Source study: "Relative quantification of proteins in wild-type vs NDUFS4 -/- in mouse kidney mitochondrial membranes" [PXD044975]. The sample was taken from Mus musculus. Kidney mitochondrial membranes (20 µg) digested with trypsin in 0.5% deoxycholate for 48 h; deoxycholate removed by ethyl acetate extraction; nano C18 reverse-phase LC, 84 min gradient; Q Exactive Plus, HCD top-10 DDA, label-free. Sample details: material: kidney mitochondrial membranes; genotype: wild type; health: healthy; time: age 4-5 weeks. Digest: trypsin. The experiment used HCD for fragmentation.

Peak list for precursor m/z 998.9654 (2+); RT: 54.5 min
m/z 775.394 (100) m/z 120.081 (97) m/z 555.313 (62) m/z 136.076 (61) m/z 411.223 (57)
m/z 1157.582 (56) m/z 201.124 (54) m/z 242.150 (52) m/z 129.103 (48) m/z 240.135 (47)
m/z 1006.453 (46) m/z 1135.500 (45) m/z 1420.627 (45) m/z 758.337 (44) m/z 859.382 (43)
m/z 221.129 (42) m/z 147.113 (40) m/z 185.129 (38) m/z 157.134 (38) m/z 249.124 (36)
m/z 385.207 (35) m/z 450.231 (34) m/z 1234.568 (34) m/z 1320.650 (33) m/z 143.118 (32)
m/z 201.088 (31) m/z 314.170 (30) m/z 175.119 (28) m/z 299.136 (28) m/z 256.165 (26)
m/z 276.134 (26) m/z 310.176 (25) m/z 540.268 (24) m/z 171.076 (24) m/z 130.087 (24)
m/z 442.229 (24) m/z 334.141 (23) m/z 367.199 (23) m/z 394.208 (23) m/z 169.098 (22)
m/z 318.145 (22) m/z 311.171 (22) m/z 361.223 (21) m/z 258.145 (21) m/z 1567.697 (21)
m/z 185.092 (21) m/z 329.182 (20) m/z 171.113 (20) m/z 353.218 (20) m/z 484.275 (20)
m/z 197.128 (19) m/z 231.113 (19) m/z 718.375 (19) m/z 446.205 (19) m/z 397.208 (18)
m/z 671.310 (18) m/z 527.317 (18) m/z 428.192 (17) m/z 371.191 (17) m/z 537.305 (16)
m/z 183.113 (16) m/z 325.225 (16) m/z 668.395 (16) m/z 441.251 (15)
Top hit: AGISTFGEVEFTSMETYK
Estimated confidence: 0.99
Next best: -
Mods: none; Elemental formula: C89H133N19O31S; Precursor error: +1.3 ppm; Backbone bonds with an ion: 14 of 17; Taxon: Mus musculus; Observed mass: 1995.916 Da
Annotation: 120.08 = imm(F), 129.10 = y1-H2O, 130.09 = y1-NH3, 136.08 = imm(Y), 147.11 = y1, 240.14 = internal-GIS-H2O, 242.15 = b3, 258.15 = internal-GIS, 310.18 = y2, 311.17 = b4-H2O, 329.18 = b4, 334.14 = internal-FGE, 411.22 = y3, 540.27 = y4, 671.31 = y5, 758.34 = y6, 859.38 = y7, 1006.45 = y8, 1135.50 = y9, 1234.57 = y10, 1420.63 = y12, 1567.70 = y13